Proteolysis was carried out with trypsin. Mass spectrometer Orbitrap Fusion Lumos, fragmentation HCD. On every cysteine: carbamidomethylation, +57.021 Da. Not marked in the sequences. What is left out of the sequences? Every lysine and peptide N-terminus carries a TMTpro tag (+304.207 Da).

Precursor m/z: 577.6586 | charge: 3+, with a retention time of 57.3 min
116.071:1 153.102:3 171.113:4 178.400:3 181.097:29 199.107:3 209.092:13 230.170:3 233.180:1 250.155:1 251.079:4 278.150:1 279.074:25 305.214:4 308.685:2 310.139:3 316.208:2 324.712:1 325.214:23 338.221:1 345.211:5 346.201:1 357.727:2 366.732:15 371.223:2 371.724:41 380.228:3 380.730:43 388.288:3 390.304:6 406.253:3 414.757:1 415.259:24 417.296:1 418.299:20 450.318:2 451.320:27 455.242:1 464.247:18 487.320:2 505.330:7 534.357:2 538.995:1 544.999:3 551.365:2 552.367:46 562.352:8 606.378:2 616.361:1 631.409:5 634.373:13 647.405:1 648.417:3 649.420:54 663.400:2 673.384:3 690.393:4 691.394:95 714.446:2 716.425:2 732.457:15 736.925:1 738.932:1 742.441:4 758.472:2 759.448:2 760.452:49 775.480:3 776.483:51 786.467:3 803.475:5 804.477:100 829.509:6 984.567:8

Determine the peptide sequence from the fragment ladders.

The precursor has m/z 577.6586 and charge 3+, which gives a neutral mass of 1729.954 Da.

y series | from C-terminus | start H2O + H+ (19.018):
y1 451.320: +432.302 = K(+304.21)
y2 552.367: +101.047 = T
y3 649.420: +97.053 = P
How far from the last y ion to MH+? 1081.54 = an unresolved gap

From the N-terminus, the b series, with one proton (1.007) as its origin:
b1 418.299: +417.292 = L/I with the terminal +304.21
b2 505.330: +87.031 = S
b3 634.373: +129.043 = E
b4 691.394: +57.021 = G
b5 804.477: +113.083 = L/I

From b 804.477, y 649.420 and the neutral mass: 278.07 = a gap that fits D + Y, or M + M(+15.99) (order open)

Combined: LSEGL[278.07]PTK. These steps give only the mass of each gap. Read L as L or I.

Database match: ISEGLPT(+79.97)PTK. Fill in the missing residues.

278.07 Da is PT(+79.97), whose residues add up to 278.067.
The peptide's calculated mass is 1729.951 Da.

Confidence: 99%
Identified fragments: {"171.113": "int. GL", "181.097": "int. PT-H2O", "199.107": "int. PT", "251.079": "int. PT(+79.97)-CO", "279.074": "int. PT(+79.97)", "305.214": "whole tag", "316.208": "y3-H2O^2", "325.214": "y3^2", "366.732": "y4-H3PO4^2", "390.304": "a1", "415.259": "y5-H3PO4^2", "418.299": "b1", "451.320": "y1", "455.242": "y5-H2O^2", "464.247": "y5^2", "487.320": "b2-H2O", "505.330": "b2", "534.357": "y2-H2O", "544.999": "prec-H3PO4^3", "552.367": "y2", "606.378": "a3", "616.361": "b3-H2O", "631.409": "y3-H2O", "634.373": "b3", "649.420": "y3", "663.400": "a4", "673.384": "b4-H2O", "691.394": "b4", "732.457": "y4-H3PO4", "776.483": "a5", "786.467": "b5-H2O", "804.477": "b5", "829.509": "y5-H3PO4", "984.567": "b7-H3PO4"}